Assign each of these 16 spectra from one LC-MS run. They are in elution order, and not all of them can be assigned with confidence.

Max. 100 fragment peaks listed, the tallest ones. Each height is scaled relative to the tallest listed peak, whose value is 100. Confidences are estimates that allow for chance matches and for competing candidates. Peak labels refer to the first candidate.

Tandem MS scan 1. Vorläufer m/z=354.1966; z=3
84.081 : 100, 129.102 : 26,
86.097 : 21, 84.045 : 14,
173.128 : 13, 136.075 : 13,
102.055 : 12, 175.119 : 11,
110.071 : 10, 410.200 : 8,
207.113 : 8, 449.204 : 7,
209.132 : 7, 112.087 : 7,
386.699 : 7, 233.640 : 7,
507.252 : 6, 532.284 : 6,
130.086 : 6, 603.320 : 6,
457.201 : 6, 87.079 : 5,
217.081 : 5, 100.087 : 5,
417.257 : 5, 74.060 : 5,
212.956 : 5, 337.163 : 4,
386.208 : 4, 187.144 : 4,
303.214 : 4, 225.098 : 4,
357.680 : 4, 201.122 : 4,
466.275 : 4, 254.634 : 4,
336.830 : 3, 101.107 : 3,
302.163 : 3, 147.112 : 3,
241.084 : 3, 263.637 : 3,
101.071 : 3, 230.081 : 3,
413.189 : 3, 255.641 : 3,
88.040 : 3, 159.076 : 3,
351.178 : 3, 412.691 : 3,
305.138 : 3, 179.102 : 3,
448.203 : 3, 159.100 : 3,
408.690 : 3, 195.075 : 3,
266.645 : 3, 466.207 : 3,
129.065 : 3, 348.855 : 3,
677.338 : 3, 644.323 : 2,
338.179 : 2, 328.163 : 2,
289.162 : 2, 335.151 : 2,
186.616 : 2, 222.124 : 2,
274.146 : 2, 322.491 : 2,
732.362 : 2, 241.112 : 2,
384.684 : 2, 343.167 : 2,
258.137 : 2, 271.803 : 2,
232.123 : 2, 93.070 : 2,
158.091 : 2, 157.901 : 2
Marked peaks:
147.112 → y1
74.060 → y1^2
303.214 → y2
417.257 → y3
209.132 → y3^2
532.284 → y4
266.645 → y4^2
603.320 → y5
302.163 → y5^2
732.362 → y6
410.200 → y7^2
644.323 → b6
129.102 → y1-H2O
130.086 → y1-NH3
357.680 → y6-H2O^2
101.107 → a1
84.045 → imm(E-H2O)
84.081 → imm(K-NH3)
86.097 → imm(L/I)
88.040 → imm(D)
102.055 → imm(E)
112.087 → imm(R-NH3)
First choice: KLSEADNRK (0.99)
Bond coverage: 7 of 8
Protein match: Translocon-associated protein subunit gamma (SSR3, Q3SZ87)

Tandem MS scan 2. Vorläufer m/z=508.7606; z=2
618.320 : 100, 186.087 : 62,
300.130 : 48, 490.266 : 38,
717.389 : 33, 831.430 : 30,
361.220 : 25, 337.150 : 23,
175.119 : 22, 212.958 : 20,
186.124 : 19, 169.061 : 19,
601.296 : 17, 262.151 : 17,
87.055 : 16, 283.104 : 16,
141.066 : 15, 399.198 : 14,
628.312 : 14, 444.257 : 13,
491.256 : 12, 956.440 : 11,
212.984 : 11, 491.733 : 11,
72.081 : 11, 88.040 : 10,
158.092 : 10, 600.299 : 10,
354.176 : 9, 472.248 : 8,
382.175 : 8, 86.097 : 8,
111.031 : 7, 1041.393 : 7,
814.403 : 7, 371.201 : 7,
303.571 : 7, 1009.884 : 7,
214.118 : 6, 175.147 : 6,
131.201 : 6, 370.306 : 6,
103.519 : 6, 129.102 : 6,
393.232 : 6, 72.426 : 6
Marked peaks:
175.119 → y1
262.151 → y2
361.220 → y3
490.266 → y4
618.320 → y5
717.389 → y6
831.430 → y7
186.087 → b2
300.130 → b3
399.198 → b4
472.248 → y4-H2O
601.296 → y5-NH3
814.403 → y7-NH3
169.061 → b2-NH3
283.104 → b3-NH3
382.175 → b4-NH3
158.092 → a2
371.201 → a4
186.124 → internal NV-CO
214.118 → internal NV
72.081 → imm(V)
87.055 → imm(N)
First choice: ANNVQEVSR (0.99)
Bond coverage: 7 of 8
Protein match: Mitochondrial disaggregase (CLPB, Q5E9N5)

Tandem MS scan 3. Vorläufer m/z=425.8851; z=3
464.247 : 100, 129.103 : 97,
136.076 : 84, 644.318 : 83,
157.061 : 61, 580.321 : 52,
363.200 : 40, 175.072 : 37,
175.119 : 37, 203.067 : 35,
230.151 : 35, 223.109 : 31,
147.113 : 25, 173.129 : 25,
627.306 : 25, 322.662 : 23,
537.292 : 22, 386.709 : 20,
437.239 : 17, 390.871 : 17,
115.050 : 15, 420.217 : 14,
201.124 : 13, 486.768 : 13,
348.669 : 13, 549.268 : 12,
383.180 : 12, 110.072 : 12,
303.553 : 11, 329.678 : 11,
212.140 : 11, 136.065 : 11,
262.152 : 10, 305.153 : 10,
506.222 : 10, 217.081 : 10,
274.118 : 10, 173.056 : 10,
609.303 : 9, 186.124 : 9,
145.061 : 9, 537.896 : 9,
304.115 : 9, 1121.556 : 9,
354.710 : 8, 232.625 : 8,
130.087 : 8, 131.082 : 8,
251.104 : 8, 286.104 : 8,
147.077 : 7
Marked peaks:
175.119 → y1
644.318 → y6
322.662 → y6^2
386.709 → y7^2
437.239 → y8^2
486.768 → y9^2
537.292 → y10^2
203.067 → b2
304.115 → b3
580.321 → y6-CH4SO
354.710 → y7-CH4SO^2
286.104 → b3-H2O
175.072 → a2
First choice: SDTVTKPGPAM[Oxidation]R (0.99)
Bond coverage: 6 of 11
Protein match: Threonine aldolase 1 (THA1, F1MVX8)

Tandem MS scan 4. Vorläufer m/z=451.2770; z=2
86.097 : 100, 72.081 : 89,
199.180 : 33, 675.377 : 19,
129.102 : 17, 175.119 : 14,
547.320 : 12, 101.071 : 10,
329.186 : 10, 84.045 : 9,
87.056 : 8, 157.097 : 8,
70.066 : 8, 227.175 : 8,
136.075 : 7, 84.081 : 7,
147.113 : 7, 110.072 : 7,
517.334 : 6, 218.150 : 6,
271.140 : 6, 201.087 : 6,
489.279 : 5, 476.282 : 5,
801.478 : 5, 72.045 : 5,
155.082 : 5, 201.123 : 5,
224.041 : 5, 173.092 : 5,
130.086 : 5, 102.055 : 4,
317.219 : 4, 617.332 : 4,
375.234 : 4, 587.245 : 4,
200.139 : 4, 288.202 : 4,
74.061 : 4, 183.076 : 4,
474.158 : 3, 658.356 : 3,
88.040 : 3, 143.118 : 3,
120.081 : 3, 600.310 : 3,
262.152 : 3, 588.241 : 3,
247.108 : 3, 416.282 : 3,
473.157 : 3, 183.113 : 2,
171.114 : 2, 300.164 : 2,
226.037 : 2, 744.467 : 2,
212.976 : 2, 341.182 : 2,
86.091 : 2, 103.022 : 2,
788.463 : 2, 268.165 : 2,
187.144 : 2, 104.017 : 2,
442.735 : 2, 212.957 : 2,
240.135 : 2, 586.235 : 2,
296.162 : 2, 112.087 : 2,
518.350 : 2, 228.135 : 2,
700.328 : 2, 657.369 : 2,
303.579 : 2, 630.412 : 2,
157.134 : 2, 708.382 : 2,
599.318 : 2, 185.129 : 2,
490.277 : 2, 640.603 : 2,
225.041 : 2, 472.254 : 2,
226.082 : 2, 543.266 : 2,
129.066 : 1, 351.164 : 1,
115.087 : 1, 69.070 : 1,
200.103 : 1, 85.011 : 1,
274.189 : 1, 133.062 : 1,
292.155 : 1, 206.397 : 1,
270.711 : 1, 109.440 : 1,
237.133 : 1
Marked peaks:
175.119 → y1
262.152 → y2
375.234 → y3
476.282 → y4
547.320 → y5
675.377 → y6
788.463 → y7
227.175 → b2
657.369 → y6-H2O
658.356 → y6-NH3
329.186 → y6-H2O^2
199.180 → a2
74.061 → imm(T)
84.045 → imm(Q-NH3)
86.097 → imm(L/I)
101.071 → imm(Q)
112.087 → imm(R-NH3)
First choice: IIQATLSR (0.99)
Bond coverage: 7 of 7
Protein match: Peroxisomal sarcosine oxidase (PIPOX, Q29RU9)
Probably co-isolated: VGNLTVVAK (2+, m/z 450.78): y1 147.113, b2 157.097, y2 218.150, b3 271.140, y3 317.219, y5 517.334, y8 801.478

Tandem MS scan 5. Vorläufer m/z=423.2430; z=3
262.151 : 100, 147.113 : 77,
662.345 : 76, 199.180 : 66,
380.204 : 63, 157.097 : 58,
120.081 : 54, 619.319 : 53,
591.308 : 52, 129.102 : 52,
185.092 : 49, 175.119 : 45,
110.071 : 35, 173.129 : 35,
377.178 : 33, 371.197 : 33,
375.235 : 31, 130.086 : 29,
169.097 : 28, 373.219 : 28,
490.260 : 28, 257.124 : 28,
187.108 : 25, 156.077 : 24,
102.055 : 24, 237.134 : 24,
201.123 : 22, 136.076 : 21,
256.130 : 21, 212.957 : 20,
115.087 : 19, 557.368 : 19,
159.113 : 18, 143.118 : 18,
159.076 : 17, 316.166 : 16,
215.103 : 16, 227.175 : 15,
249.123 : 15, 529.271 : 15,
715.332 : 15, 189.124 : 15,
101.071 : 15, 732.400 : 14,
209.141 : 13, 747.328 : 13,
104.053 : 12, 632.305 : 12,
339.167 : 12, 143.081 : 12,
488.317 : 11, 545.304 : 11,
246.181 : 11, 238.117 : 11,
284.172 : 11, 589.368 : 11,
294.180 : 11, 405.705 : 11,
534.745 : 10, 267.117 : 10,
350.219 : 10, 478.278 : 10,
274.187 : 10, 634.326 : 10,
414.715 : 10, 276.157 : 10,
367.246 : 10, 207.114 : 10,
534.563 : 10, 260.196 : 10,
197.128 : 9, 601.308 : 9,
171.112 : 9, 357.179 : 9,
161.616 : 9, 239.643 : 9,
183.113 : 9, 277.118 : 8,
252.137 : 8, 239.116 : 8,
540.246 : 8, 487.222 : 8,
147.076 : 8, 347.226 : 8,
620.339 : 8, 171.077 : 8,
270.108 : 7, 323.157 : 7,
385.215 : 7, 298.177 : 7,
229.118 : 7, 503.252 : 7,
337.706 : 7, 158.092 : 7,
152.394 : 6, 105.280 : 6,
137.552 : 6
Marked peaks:
175.119 → y1
274.187 → y2
375.235 → y3
488.317 → y4
589.368 → y5
237.134 → b2
350.219 → b3
478.278 → b4
239.643 → b4^2
158.092 → y1-NH3
209.141 → a2
101.071 → imm(Q)
110.071 → imm(H)
First choice: HVIQSNTLTVR (0.90)
Bond coverage: 8 of 10

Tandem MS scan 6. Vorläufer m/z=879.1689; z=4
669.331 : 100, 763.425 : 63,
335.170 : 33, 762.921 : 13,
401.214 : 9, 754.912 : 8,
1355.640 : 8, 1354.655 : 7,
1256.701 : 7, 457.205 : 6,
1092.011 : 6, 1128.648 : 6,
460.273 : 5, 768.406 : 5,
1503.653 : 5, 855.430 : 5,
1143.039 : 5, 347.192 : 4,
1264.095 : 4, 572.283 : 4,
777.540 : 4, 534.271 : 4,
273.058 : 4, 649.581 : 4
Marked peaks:
401.214 → y3
572.283 → y5
669.331 → y6
335.170 → y6^2
768.406 → y7
855.430 → y8
1354.655 → y13
1092.011 → y21^2
457.205 → b5
1503.653 → b15
First choice: NADGVTLM[Oxidation]GINQTGDQASQNKPSSDLSVPGNPER (0.90)
Bond coverage: 9 of 33
Protein match: Protein kinase C and casein kinase substrate in neurons 2 (PACSIN2, Q1RMR9)

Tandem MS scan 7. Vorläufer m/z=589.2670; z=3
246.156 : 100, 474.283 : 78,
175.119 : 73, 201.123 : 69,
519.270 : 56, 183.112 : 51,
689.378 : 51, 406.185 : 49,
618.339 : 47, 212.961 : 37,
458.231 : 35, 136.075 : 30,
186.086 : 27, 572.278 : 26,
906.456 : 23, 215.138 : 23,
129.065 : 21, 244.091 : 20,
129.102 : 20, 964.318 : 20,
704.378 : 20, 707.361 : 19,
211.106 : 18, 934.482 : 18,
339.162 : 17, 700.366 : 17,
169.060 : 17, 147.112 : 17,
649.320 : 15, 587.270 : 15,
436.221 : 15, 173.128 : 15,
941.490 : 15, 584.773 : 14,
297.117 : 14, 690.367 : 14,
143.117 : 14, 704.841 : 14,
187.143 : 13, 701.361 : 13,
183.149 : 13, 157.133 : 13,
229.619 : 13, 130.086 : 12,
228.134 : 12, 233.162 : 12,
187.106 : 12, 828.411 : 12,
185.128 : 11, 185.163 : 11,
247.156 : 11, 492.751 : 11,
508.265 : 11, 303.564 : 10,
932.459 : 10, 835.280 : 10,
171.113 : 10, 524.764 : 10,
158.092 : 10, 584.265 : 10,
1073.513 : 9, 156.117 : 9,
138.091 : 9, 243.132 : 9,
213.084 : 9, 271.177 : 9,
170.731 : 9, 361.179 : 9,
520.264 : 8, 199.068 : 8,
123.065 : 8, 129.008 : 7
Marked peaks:
175.119 → y1
406.185 → y3
519.270 → y4
618.339 → y5
689.378 → y6
835.280 → b8
964.318 → b9
158.092 → y1-NH3
First choice: DGDNSM[Oxidation]AQELAVLC[Propionamide]GR (0.90)
Bond coverage: 7 of 15
Protein match: Cubilin (CUBN, F1MKV7)

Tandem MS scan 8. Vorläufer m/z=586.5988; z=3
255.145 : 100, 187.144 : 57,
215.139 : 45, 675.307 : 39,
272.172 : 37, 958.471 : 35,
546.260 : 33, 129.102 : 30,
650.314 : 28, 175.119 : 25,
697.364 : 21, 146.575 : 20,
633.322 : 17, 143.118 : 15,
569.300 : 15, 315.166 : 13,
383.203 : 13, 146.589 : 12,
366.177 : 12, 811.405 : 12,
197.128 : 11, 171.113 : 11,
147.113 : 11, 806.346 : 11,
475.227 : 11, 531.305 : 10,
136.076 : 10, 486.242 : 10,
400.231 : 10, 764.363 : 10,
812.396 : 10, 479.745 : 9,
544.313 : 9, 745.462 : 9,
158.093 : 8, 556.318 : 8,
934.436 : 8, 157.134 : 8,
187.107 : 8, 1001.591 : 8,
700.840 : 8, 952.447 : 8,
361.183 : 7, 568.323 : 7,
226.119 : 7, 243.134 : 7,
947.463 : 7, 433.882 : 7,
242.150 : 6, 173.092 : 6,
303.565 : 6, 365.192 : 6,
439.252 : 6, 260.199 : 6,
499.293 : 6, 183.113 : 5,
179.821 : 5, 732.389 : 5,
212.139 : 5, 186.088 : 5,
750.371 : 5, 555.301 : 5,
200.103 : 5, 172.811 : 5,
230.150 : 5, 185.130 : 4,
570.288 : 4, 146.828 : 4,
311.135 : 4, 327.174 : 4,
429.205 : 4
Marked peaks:
175.119 → y1
361.183 → y3
475.227 → y4
546.260 → y5
675.307 → y6
806.346 → y7
633.322 → b5
764.363 → b6
952.447 → b8
158.093 → y1-NH3
934.436 → b8-H2O
First choice: KLEDFMSTMEANGER (0.99)
Bond coverage: 8 of 14
Protein match: Spectrin beta chain (SPTBN2, A0AAA9TLS4)

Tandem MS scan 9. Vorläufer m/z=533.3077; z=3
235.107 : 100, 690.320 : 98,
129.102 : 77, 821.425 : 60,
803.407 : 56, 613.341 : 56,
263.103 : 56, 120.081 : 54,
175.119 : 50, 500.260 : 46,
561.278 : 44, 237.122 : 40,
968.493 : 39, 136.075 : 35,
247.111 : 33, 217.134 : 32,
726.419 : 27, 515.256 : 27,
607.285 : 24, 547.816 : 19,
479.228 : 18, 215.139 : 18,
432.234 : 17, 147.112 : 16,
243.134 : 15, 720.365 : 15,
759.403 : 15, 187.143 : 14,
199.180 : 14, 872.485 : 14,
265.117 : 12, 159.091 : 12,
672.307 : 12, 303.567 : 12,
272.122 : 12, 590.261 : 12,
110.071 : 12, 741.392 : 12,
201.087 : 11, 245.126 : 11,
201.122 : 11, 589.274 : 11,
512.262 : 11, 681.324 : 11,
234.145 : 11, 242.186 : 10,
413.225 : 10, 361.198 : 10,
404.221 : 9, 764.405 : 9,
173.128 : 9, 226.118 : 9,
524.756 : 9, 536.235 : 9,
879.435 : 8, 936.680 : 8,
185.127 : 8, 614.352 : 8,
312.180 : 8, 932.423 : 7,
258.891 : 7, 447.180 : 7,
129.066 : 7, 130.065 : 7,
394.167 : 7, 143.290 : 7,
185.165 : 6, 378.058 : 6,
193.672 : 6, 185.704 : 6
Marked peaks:
175.119 → y1
312.180 → y2
413.225 → y3
500.260 → y4
613.341 → y5
726.419 → y6
547.816 → y10^2
242.186 → b2
759.403 → b7
872.485 → b8
741.392 → b7-H2O
110.071 → imm(H)
120.081 → imm(F)
First choice: IKFDPGTLLLSTHR (0.99)
Bond coverage: 9 of 13
Protein match: Vacuolar protein-sorting-associated protein 36 (VPS36, A5PK00)

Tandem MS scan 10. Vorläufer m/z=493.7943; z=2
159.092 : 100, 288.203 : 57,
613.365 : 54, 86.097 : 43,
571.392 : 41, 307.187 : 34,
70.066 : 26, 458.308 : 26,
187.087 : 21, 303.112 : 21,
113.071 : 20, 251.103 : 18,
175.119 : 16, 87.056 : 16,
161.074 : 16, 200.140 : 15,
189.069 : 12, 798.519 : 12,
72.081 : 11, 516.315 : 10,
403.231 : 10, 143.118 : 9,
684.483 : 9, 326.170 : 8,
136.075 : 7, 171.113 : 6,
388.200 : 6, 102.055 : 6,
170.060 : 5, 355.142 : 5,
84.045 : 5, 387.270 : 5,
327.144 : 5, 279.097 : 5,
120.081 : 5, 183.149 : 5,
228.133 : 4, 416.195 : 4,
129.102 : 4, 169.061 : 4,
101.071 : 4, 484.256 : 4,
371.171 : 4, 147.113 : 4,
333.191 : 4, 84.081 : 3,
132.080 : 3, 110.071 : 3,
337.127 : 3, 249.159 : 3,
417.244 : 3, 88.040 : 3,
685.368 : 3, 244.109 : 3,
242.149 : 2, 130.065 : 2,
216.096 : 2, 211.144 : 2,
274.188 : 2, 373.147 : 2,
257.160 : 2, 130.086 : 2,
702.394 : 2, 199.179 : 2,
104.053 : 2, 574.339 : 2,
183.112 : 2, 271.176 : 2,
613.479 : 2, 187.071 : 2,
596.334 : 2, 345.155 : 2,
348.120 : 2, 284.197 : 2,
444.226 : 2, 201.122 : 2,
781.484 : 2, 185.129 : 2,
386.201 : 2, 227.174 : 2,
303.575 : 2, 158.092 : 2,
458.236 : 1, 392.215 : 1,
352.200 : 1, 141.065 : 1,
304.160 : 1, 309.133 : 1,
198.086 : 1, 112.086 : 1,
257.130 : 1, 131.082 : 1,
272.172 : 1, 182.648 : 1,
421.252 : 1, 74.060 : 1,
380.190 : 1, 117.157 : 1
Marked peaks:
175.119 → y1
274.188 → y2
387.270 → y3
458.308 → y4
571.392 → y5
684.483 → y6
798.519 → y7
189.069 → b2
303.112 → b3
416.195 → b4
158.092 → y1-NH3
257.160 → y2-NH3
161.074 → a2
388.200 → a4
284.197 → internal ALV
72.081 → imm(V)
86.097 → imm(L/I)
87.056 → imm(N)
104.053 → imm(M)
112.086 → imm(R-NH3)
First choice: GMNIIALVR (0.99)
Bond coverage: 7 of 8
Protein match: Transmembrane protein 135 (TMEM135, Q3ZBE6)

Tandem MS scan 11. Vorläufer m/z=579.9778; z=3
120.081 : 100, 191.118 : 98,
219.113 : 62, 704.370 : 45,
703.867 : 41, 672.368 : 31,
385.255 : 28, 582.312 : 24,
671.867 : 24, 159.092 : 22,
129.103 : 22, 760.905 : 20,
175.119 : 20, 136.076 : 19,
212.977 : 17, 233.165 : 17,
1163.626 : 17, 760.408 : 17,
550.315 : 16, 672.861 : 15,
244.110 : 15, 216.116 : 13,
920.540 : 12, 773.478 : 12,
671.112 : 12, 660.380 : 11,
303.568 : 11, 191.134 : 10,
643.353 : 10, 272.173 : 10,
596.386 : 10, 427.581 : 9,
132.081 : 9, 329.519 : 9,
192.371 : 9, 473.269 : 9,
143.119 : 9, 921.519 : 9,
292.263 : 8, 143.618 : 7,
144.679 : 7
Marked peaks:
175.119 → y1
385.255 → y3
660.380 → y5
920.540 → y7
1163.626 → y9
582.312 → y9^2
703.867 → y11^2
760.408 → y12^2
219.113 → b2
596.386 → y5-CH4SO
643.353 → y5-NH3
550.315 → y9-CH4SO^2
671.867 → y11-CH4SO^2
191.118 → a2
244.110 → internal GW
120.081 → imm(F)
159.092 → imm(W)
672.368 → y11-CH4SO^2 13C
704.370 → y11^2 13C
760.905 → y12^2 13C
First choice: AFIGWNEFIM[Oxidation]KPIR (0.99)
Bond coverage: 7 of 13
Protein match: Catechol O-methyltransferase (COMT, F1MMK0)

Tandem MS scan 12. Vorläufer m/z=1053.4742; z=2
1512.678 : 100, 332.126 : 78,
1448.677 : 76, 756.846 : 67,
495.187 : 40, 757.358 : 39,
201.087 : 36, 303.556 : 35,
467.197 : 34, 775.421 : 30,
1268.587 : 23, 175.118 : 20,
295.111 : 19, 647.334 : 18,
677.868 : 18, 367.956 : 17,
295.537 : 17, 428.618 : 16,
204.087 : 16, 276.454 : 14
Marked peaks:
647.334 → y6
1268.587 → y11
1512.678 → y13
756.846 → y13^2
201.087 → b2
332.126 → b3
495.187 → b4
1448.677 → y13-CH4SO
467.197 → a4
295.111 → internal MY
First choice: AEMYVPM[Oxidation]TEDIYNAISDK (0.90)
Bond coverage: 6 of 17
Protein match: long-chain-fatty-acid--CoA ligase (SLC27A2, F1MQP2)

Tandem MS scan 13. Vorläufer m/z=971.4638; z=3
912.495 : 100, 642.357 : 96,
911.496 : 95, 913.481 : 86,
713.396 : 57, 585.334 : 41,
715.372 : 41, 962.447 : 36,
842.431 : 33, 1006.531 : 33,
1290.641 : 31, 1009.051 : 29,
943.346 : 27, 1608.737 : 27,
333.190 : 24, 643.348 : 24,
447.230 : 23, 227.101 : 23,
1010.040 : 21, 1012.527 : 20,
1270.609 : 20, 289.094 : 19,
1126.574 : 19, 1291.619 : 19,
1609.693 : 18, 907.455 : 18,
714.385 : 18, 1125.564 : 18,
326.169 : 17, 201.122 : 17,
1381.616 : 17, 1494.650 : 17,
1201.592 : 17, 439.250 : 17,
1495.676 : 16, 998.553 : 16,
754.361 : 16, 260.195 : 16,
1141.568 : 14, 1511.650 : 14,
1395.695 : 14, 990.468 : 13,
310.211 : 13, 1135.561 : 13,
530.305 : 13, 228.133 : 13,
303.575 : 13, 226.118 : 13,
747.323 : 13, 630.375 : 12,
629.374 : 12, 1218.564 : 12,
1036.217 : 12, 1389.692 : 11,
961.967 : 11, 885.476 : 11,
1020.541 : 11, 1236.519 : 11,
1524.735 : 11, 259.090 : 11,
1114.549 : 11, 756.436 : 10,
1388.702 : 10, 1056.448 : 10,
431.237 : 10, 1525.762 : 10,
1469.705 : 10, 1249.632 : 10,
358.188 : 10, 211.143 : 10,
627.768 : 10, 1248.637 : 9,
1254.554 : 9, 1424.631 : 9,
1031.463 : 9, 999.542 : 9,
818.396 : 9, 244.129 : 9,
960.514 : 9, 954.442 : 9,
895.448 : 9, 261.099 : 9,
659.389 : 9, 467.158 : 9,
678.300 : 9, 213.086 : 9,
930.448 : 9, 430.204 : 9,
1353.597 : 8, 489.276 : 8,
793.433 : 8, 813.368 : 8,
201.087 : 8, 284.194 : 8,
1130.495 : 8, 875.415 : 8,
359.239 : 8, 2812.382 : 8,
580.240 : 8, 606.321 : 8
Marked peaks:
359.239 → y3
585.334 → y5
642.357 → y6
713.396 → y7
842.431 → y8
913.481 → y9
1012.527 → y10
1141.568 → y11
1270.609 → y12
201.122 → b2
1254.554 → b12
895.448 → y9-H2O
1236.519 → b12-H2O
1424.631 → b14-H2O
1511.650 → b15-H2O
226.118 → internal AGP
First choice: SLGTGM[Oxidation]M[Oxidation]LSSWATSSIEEVAEAGPEAIR (0.90)
Bond coverage: 11 of 27
Protein match: (S)-2-hydroxy-acid oxidase (HAO1, E1BC79)

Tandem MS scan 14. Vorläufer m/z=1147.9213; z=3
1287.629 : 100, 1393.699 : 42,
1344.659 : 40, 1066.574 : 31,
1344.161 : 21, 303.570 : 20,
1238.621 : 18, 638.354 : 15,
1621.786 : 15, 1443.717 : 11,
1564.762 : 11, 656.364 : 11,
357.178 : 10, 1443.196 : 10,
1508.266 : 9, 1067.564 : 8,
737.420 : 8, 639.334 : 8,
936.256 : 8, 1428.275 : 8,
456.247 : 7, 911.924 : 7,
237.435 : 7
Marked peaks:
1066.574 → y11
1238.621 → y13
911.924 → y18^2
1287.629 → y25^2
1344.161 → y26^2
1393.699 → y27^2
1564.762 → y30^2
656.364 → b6
638.354 → b6-H2O
639.334 → b6-NH3
737.420 → b7-H2O
357.178 → internal LDQ
456.247 → internal VLDQ
1344.659 → y26^2 13C
First choice: TVLDQVVLPGEELLLPDQEDGDGPGGAGERPLR (0.60)

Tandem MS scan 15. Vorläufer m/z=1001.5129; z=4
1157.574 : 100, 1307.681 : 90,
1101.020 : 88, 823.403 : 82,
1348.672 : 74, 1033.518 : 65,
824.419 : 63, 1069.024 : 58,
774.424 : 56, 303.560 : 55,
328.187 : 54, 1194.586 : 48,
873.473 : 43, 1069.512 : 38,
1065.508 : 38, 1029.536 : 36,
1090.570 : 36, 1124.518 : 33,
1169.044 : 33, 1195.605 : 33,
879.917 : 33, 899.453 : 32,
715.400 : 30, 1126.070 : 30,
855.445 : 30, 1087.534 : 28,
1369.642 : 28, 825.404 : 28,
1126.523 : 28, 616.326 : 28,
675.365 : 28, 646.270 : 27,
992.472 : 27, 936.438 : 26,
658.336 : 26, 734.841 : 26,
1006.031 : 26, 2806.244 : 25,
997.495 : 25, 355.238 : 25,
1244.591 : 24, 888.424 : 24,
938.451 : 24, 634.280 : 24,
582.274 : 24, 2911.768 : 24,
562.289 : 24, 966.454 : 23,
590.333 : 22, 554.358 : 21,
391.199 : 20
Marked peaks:
715.400 → y7
873.473 → y9
855.445 → y18^2
1065.508 → y22^2
1101.020 → y23^2
1157.574 → y24^2
1348.672 → y28^2
899.453 → y28^3
562.289 → b5
675.365 → b6
774.424 → b7
1194.586 → b10
1307.681 → b11
1069.024 → y23-CH4SO^2
First choice: LTAFELVYEQIPATLIADSM[Oxidation]AAAAMAHQGVSAVVVGADR (0.75); or LTAFELVYEQIPATLIADSMAAAAM[Oxidation]AHQGVSAVVVGADR (0.15)
Too few site-determining ions to place the modification firmly.
Protein match: Methylthioribose-1-phosphate isomerase (MRI1, Q2NL31)

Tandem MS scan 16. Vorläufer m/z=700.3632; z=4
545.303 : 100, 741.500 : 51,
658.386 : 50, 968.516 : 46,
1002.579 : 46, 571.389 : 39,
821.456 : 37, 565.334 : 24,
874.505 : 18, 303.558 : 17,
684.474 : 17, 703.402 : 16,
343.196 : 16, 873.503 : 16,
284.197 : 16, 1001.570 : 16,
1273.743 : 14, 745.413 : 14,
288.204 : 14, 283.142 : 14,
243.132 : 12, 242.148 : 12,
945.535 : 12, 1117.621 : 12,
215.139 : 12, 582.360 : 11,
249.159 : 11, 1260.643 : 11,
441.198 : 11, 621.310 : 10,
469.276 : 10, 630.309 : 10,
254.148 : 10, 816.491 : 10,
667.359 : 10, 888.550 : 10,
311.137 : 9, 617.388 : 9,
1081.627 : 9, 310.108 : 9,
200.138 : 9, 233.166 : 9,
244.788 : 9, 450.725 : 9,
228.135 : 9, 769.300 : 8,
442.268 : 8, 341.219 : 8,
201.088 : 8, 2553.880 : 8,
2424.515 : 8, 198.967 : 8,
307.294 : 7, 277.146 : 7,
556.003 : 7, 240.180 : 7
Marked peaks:
288.204 → y2
545.303 → y5
658.386 → y6
821.456 → y7
968.516 → y8
242.148 → b2
469.276 → b4
582.360 → b5
745.413 → b6
565.334 → b5-NH3
341.219 → internal ILN
First choice: QILNLYAEENAIEDTIFYLGEALR (0.90)
Bond coverage: 9 of 23
Protein match: Tumor susceptibility 101 (TSG101, A0AAA9SNC1)
Probably co-isolated: GLTAVSNNAGVDNFGLGLLLR (3+, m/z 701.05): b4 343.196, b5 442.268, y5 571.389, y6 684.474, y7 741.500

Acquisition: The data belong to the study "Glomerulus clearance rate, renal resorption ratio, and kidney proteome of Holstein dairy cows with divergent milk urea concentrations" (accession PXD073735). The sample material stems from Bos taurus. Recorded for this sample: strain: German Holstein; material: kidney cortex and medulla; medium: total mixed ration, 15% crude protein. Proteins were digested with trypsin. The mass spectrometer was Q Exactive HF.